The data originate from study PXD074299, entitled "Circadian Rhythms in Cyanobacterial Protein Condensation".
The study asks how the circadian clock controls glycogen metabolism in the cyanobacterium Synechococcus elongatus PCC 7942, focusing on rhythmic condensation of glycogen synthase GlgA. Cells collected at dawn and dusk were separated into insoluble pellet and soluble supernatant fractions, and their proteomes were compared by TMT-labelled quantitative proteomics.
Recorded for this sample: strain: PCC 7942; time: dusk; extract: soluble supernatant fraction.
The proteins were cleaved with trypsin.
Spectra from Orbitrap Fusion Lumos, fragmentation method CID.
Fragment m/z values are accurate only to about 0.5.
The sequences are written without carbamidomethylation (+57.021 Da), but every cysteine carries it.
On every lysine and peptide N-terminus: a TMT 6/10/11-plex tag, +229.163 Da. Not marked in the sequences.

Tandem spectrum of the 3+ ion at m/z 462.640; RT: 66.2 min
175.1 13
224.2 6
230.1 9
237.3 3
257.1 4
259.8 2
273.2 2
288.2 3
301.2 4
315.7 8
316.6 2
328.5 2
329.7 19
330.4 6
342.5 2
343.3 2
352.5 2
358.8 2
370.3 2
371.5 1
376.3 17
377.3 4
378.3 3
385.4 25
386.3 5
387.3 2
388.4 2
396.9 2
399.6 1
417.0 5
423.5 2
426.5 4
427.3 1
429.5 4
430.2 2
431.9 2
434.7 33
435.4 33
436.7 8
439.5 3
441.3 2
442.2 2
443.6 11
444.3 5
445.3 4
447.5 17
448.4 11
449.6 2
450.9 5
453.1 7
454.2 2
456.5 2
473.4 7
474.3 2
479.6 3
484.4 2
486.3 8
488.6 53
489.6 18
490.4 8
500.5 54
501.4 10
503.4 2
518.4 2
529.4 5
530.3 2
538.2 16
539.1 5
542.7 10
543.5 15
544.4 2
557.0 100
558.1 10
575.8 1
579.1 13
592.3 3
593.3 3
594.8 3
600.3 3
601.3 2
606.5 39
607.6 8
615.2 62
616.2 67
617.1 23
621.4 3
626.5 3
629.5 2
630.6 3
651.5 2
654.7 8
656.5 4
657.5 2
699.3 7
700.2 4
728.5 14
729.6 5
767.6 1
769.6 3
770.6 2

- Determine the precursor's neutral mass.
  The expression (m/z − 1.00728) × 3 evaluates to 1384.898 Da.

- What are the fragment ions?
  175.1: y1, 728.5: y6, 543.5: y7^2+, 301.2: b1, 329.7: b2^2+, 443.6: b4^2+, 557.0: b6^2+, 606.5: b7^2+, 500.5: b5^2+ or y4, 729.6: y6 iso1

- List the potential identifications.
  AKPMLLVR - almost certain, 99%

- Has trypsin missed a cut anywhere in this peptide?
  There are none.

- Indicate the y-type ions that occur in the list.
  y1, y6 and y7.